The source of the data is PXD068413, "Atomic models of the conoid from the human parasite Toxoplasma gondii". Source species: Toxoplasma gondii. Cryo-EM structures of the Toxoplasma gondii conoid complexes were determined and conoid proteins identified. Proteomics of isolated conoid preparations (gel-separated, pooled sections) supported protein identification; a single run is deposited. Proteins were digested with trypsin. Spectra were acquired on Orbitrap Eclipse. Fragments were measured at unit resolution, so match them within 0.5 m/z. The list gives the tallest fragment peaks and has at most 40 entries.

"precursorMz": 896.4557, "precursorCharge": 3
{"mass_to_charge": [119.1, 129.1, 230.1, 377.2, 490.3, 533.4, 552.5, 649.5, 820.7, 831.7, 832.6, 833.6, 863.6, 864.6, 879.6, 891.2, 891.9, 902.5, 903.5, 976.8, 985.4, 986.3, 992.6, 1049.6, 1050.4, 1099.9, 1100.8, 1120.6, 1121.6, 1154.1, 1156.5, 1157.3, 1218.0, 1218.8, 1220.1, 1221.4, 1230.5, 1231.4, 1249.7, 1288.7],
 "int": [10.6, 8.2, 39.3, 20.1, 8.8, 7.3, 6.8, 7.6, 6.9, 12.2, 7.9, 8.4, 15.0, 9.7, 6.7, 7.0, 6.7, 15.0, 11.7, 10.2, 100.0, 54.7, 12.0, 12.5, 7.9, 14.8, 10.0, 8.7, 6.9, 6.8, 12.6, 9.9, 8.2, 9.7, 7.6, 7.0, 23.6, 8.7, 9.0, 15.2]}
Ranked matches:
* TQFLTKPPLPDSLEQESQDETKR, highly likely
Molecular formula: C116H187N31O42 | Monoisotopic mass: 2686.3450 Da | Precursor mass error: +0.1 ppm | Bonds covered: 10 of 22 | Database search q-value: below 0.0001 | Source protein: Uncharacterized protein (TGME49_278450, S8EWC4) | Precursor neutral mass: 2686.345 Da | Order not fixed by the main ion series: T1-Q2, T5-K6, P7-L9, P10-L13, S17-D19, E20-R23
Matched peaks:
- 230.1: b2
- 377.2: b3
- 490.3: b4
- 533.4: y4
- 831.7: y14++
- 863.6: y7
- 864.6: y7 13C
- 985.4: y17++
- 992.6: y8
- 1099.9: y19++
- 1120.6: y9
- 1121.6: y9 13C
- 1156.5: y20++
- 1249.7: y10